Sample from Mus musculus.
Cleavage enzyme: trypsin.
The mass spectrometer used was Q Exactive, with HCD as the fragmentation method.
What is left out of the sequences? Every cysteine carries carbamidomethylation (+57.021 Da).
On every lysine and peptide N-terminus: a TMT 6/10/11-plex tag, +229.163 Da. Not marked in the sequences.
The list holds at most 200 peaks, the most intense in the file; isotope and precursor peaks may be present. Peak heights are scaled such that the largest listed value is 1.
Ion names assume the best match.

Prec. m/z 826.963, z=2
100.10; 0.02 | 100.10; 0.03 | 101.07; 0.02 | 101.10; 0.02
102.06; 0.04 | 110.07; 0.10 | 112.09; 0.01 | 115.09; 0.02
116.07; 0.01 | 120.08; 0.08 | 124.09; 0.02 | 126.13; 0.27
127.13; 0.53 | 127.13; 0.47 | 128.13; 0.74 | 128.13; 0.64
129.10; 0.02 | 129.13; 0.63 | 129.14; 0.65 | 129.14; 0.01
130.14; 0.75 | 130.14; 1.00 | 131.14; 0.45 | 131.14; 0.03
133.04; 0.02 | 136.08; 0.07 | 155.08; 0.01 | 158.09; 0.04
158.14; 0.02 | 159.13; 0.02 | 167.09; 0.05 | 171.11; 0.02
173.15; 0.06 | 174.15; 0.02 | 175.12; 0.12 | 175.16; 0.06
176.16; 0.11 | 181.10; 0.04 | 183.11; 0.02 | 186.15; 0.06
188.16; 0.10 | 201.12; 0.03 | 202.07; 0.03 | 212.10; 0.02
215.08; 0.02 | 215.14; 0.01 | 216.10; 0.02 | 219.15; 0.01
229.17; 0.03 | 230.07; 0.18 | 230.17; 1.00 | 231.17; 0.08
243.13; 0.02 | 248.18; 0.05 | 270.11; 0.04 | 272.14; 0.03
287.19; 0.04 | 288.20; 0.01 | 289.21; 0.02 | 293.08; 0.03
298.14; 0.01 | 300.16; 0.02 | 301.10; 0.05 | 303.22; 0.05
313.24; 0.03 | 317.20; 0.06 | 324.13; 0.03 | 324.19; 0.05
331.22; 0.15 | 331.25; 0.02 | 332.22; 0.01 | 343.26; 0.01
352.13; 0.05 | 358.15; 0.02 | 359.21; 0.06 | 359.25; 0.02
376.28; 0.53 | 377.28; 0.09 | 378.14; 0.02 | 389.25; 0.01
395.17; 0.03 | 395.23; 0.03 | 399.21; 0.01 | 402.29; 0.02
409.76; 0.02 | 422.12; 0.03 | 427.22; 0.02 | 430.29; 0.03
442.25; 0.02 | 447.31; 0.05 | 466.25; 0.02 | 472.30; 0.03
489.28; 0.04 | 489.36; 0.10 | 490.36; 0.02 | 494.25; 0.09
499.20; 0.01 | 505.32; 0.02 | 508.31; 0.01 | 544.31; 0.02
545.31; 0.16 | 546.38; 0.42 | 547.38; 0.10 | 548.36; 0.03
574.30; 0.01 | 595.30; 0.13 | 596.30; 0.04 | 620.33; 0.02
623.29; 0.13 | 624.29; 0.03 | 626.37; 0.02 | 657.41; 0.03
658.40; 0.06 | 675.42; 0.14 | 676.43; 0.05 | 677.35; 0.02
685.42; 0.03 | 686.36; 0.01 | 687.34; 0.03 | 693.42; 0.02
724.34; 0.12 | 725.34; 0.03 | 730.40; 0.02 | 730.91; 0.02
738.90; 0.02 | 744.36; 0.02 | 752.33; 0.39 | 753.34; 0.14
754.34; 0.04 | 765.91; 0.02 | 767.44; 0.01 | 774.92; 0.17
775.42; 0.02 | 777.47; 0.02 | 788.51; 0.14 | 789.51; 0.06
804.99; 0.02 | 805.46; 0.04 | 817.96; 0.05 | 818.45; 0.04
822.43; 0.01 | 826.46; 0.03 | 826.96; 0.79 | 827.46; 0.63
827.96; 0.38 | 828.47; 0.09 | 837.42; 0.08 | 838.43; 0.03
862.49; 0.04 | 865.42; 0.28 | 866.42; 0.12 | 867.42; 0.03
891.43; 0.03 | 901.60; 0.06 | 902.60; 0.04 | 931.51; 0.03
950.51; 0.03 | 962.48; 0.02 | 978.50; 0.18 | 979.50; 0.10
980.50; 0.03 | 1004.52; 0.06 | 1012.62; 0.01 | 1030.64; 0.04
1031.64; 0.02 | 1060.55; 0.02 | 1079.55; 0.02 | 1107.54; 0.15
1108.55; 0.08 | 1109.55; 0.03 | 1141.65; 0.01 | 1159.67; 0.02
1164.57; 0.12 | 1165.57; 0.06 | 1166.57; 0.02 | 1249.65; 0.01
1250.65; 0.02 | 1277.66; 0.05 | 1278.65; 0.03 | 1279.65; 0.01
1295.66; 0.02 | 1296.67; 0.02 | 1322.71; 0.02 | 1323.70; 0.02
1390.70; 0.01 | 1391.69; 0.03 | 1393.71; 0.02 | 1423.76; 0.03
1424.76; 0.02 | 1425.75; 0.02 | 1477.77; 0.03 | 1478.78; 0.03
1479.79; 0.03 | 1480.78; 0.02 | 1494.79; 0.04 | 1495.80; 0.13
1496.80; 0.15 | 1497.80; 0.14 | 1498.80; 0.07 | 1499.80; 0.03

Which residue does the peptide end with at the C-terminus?
Lysine [K].

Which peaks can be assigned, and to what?
* 376.28 = y1 +K
* 489.36 = y2 +L
* 546.38 = y3 +G
* 675.42 = y4 +E
* 788.51 = y5 +L
* 901.60 = y6 +I
* 1030.64 = y7 +E
* 1159.67 = y8 +E
* 1322.71 = y9 +M(+31.99)
* 331.22 = b1 +T
* 494.25 = b2 +M(+31.99)
* 623.29 = b3 +E
* 752.33 = b4 +E
* 865.42 = b5 +I
* 978.50 = b6 +L
* 1107.54 = b7 +E
* 1164.57 = b8 +G
* 1277.66 = b9 +L
* 359.25 = y1-NH3
* 657.41 = y4-H2O
* 658.40 = y4-NH3
* 1012.62 = y7-H2O
* 303.22 = a1
* 466.25 = a2
* 595.30 = a3
* 724.34 = a4
* 837.42 = a5
* 950.51 = a6
* 1079.55 = a7
* 1249.65 = a9
* 817.96 = precursor-H2O++
* 826.96 = precursor++
* 171.11 = internal-GL
* 215.14 = internal-EI-CO
* 243.13 = internal-EI
* 293.08 = internal-M(+31.99)E
* 300.16 = internal-LEG
* 422.12 = internal-M(+31.99)EE
* 102.06 = imm. E
* 230.17 = cleaved tag
* 126.13 = reporter ion
* 127.13 = reporter ion
* 127.13 = reporter ion
* 128.13 = reporter ion
* 128.13 = reporter ion
* 129.13 = reporter ion
* 129.14 = reporter ion
* 129.14 = reporter ion
* 130.14 = reporter ion
* 130.14 = reporter ion
* 131.14 = reporter ion
* 131.14 = reporter ion
* 231.17 = cleaved tag iso1
* 332.22 = b1 iso1
* 377.28 = y1 iso1
* 490.36 = y2 iso1
* 547.38 = y3 iso1
* 596.30 = a3 iso1
* 624.29 = b3 iso1
* 676.43 = y4 iso1
* 725.34 = a4 iso1
* 753.34 = b4 iso1
* 754.34 = b4 iso2
* 789.51 = y5 iso1
* 818.45 = precursor-H2O++ iso1
* 827.46 = precursor++ iso1
* 827.96 = precursor++ iso2
* 828.47 = precursor++ iso3
* 838.43 = a5 iso1
* 866.42 = b5 iso1
* 867.42 = b5 iso2
* 902.60 = y6 iso1
* 979.50 = b6 iso1
* 1031.64 = y7 iso1
* 1108.55 = b7 iso1
* 1109.55 = b7 iso2
* 1165.57 = b8 iso1
* 1166.57 = b8 iso2
* 1250.65 = a9 iso1
* 1278.65 = b9 iso1
* 1279.65 = b9 iso2
* 1323.70 = y9 iso1

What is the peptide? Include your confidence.
- TM(+31.99)EEILEGLK (high)

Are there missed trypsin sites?
None.

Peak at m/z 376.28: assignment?
At m/z 376.28 the ion is y1, which denotes the last residue (K), charge 1+.